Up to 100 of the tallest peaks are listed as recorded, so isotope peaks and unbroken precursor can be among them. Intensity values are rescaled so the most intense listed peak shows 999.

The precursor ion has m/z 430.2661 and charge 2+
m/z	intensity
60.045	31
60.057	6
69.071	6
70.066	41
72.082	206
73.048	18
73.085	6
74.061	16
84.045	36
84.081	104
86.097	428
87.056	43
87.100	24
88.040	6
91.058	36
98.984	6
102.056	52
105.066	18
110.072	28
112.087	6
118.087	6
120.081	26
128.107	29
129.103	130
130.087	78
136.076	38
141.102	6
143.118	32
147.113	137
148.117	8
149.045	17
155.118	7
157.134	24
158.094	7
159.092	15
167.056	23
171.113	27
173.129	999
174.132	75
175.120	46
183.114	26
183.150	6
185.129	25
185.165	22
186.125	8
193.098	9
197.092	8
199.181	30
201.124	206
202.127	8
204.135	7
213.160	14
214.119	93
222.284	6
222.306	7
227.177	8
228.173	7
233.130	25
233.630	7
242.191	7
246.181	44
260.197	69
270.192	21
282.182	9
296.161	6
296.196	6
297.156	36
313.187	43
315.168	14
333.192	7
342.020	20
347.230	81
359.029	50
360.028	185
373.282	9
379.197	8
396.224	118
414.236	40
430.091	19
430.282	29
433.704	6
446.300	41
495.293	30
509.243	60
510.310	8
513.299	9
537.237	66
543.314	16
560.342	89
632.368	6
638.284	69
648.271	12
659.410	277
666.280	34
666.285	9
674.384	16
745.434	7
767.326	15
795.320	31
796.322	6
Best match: SIVNVTVK (0.99)
PTMs: none | Elemental formula: C38H70N10O12 | Calculated monoisotopic mass: 858.5175 Da | Bonds covered: 6 of 7 | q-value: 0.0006 | Protein match: Survival factor 1 (SMACR_01812, A0A8S9A091) | Residues: 146-153 | Taxon: Sordaria macrospora | Precursor neutral mass: 858.518 Da | Stretches of unproven order: S1-I2
Fragment assignments: 147.113 y1, 246.181 y2, 347.230 y3, 446.300 y4, 560.342 y5, 659.410 y6, 201.124 b2, 414.236 b4, 129.103 y1-H2O, 130.087 y1-NH3, 228.173 y2-H2O, 543.314 y5-NH3, 183.114 b2-H2O, 282.182 b3-H2O, 396.224 b4-H2O, 495.293 b5-H2O, 60.045 a1, 173.129 a2, 185.165 int IV-CO, 186.125 int VN-CO, 213.160 int IV, 214.119 int VN, 297.156 int NVT-H2O, 313.187 int VNV, 315.168 int NVT, 72.082 Imm-V, 74.061 Imm-T, 84.081 Imm-K-NH3, 86.097 Imm-L/I, 87.056 Imm-N, 73.085 Imm-V iso1, 87.100 Imm-L/I iso1, 148.117 y1 iso1, 174.132 a2 iso1, 202.127 b2 iso1

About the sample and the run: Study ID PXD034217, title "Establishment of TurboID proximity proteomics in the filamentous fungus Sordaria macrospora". This one is from Sordaria macrospora. Experimental condition: material: mycelium; medium: Sordaria Westergaard's medium with 50 nM biotin and 40 mg/L arginine; time: 4 days growth; treatment: biotin boost 10 µM, 30 min; extract: biotin affinity purification (Strep-Tactin). Enzyme: trypsin. What were the spectra measured on? Q Exactive HF. Where isotope peaks gave a fragment's charge, it was converted to its singly charged m/z.